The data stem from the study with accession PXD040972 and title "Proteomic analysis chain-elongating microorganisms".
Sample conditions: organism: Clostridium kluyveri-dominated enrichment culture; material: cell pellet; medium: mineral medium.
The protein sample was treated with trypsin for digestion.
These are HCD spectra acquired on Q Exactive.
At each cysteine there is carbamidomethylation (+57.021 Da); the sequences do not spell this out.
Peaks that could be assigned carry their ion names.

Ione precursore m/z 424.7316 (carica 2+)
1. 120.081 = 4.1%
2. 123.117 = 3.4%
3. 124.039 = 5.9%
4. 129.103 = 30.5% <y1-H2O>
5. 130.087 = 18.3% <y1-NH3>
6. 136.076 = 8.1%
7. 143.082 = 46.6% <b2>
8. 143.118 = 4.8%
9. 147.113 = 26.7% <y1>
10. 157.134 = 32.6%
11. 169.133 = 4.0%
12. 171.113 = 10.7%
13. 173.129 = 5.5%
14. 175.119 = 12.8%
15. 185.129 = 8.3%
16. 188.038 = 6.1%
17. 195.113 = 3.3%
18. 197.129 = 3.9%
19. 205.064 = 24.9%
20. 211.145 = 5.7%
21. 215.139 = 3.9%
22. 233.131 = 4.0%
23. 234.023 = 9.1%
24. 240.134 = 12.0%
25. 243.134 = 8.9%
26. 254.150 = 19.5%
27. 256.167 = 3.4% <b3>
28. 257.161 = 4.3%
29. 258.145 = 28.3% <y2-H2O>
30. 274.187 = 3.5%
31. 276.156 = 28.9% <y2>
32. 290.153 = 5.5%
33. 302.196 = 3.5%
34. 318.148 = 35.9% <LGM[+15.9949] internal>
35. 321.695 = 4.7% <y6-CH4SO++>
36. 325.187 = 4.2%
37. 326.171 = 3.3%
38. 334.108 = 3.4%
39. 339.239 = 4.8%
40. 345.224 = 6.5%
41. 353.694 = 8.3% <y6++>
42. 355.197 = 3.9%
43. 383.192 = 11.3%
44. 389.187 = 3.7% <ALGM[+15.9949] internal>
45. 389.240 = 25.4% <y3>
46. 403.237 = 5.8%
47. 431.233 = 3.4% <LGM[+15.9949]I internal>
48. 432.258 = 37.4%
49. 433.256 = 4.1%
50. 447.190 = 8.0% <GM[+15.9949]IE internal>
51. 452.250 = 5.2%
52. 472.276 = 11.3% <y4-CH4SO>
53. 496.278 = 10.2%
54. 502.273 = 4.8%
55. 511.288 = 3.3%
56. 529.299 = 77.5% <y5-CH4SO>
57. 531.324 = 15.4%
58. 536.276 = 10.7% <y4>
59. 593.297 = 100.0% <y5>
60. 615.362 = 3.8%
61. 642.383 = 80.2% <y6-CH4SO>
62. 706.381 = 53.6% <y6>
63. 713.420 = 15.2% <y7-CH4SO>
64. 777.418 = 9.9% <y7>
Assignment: AALGM[+15.9949]IEK
P(correct): 99%
Modified residues: oxidation on M5 | Precursor error: +1.5 ppm | Matched intensity: 65% | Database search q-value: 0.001 | Neutral mass: 847.449 Da